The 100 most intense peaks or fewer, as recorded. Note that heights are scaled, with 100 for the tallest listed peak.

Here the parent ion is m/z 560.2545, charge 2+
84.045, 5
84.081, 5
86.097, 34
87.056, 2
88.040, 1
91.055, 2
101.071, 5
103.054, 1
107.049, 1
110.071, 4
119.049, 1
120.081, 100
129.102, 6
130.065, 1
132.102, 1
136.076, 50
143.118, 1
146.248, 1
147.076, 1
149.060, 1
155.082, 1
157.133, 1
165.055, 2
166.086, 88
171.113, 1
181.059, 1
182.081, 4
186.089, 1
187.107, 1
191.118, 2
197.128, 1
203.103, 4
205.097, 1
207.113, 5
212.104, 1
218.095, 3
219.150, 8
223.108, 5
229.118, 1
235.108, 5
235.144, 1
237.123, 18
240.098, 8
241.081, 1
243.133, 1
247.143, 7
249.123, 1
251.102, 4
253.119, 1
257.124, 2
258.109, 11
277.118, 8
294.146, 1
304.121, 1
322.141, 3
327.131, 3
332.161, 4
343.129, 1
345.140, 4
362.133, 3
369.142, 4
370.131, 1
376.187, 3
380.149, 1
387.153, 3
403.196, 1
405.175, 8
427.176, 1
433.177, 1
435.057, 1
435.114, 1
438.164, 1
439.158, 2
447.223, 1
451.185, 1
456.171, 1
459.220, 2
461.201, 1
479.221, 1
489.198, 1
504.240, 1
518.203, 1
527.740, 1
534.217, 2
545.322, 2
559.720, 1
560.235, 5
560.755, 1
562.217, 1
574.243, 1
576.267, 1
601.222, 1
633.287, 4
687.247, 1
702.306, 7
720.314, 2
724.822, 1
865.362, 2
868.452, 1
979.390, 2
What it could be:
  VFEQESYAF 99%
Modified residues: none | Elemental formula: C53H70N10O17 | Calculated monoisotopic mass: 1118.4920 Da | Precursor error: +2.1 ppm | Explained intensity: 73% | Backbone bonds with an ion: 7 of 8 | Protein match: Protein PTHB1 (BBS9, Q3SYG4)
Fragment annotation:
166.086  y1+ +F
237.123  y2+ +A
247.143  b2+ +VF
376.187  b3+ +E
504.240  b4+ +Q
633.287  b5+ +E
720.314  b6+ +S
702.306  b6-H2O+
865.362  b7-H2O+
219.150  a2+
207.113  int(YA-CO)
223.108  int(SY-CO)
235.108  int(YA)
240.098  int(EQ-H2O)
249.123  int(FE-CO)
251.102  int(SY)
258.109  int(EQ)
277.118  int(FE)
322.141  int(SYA)
327.131  int(QES-H2O)
345.140  int(QES)
369.142  int(EQE-H2O)
387.153  int(EQE)
405.175  int(FEQ)
451.185  int(ESYA)
534.217  int(FEQE)
84.045  E-H2O immonium
101.071  Q immonium
120.081  F immonium
136.076  Y immonium

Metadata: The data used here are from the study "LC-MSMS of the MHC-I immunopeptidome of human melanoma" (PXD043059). Sample from Homo sapiens. Experimental condition: extract: MHC class I immunoprecipitated peptides. These are peptides measured without any protease digest. Run on orbitrap.